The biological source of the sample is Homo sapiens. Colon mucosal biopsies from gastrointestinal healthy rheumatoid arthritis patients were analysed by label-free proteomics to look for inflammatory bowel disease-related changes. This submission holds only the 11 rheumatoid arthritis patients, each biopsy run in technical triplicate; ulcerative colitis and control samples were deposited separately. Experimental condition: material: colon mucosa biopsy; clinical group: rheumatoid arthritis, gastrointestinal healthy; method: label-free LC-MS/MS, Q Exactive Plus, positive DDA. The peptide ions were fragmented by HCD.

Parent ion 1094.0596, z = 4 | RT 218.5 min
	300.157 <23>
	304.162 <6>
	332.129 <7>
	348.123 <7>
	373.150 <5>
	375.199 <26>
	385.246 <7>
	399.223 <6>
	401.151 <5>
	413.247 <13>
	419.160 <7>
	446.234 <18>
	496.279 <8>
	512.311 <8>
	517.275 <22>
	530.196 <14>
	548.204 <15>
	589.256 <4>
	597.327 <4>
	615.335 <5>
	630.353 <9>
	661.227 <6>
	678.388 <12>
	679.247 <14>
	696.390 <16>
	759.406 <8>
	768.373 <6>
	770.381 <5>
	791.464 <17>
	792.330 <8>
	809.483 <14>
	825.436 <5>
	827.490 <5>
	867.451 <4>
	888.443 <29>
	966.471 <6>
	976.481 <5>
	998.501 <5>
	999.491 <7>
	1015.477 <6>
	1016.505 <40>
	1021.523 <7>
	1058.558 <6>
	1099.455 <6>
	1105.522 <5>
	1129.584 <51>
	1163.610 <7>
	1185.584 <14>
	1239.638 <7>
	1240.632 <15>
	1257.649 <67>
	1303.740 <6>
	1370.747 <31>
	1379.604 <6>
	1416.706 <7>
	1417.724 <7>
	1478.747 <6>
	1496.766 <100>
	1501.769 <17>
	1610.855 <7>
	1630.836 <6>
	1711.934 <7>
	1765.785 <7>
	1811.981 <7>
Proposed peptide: TRASREEILAQAKENEKKLKSMEAEMIQLQEELAAAER selected as M+1 - uncertain, 45% / TRASREEILAQAKEN[+0.9840]EKKLKSMEAEMIQLQEELAAAER - outside chance, 25% / TRASREEILAQ[+0.9840]AKENEKKLKSMEAEMIQLQEELAAAER - outside chance, 20%
Neutral mass: 4372.209 Da (M+1 peak)
Identified fragments under the best match: y2 304.162, int(MEA) 332.129, int(SME) 348.123, y3 375.199, int(SMEA) 419.160, y4 446.234, y5 517.275, y6 630.353, y7 759.406, y8 888.443, y9-H2O 998.501, y9-NH3 999.491, y9 1016.505, y10 1129.584, y11-H2O 1239.638, y11-NH3 1240.632, y11 1257.649, y12 1370.747, y13 1501.769, y14 1630.836